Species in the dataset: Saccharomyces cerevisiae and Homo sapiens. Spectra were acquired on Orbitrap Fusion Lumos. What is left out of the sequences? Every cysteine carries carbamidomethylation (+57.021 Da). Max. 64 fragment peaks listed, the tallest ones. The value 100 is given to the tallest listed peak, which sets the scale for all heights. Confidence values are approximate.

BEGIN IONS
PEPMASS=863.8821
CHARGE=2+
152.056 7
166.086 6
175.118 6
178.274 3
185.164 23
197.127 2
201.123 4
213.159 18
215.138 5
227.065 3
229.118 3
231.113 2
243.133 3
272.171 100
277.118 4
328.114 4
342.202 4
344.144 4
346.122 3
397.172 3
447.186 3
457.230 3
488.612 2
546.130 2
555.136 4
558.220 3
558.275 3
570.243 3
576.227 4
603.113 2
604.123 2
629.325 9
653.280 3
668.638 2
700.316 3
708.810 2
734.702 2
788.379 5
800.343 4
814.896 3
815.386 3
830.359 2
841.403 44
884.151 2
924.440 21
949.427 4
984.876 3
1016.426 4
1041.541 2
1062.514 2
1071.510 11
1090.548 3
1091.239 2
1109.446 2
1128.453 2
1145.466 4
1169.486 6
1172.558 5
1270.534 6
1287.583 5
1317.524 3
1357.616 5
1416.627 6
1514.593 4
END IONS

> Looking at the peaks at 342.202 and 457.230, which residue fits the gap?
gap=115.028; residue=aspartate (D); residue mass=115.027

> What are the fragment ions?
{"y1": 175.118, "y2": 272.171, "y5": 629.325, "y7": 841.403, "y9": 1169.486, "y10": 1270.534, "y12": 1514.593, "b2": 213.159, "b3": 342.202, "b4": 457.230, "b5": 558.275, "y8-H3PO4": 924.440, "y9-H3PO4": 1071.510, "y10-H3PO4": 1172.558, "y11-H3PO4": 1287.583, "y12-H3PO4": 1416.627, "y12-H3PO4++": 708.810, "b7-H3PO4": 788.379, "b12-H3PO4": 1357.616, "a2": 185.164, "parent-H3PO4++": 814.896, "VE-CO internal": 201.123, "LE-CO internal": 215.138, "VE internal": 229.118, "LE internal": 243.133, "EDT-H2O internal": 328.114, "VED internal": 344.144, "EDT internal": 346.122, "PDLED internal": 570.243, "parent-H3PO4++ 13C": 815.386}

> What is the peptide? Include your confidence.
IVEDTFT[+79.9663]PDLEDPR (near certain)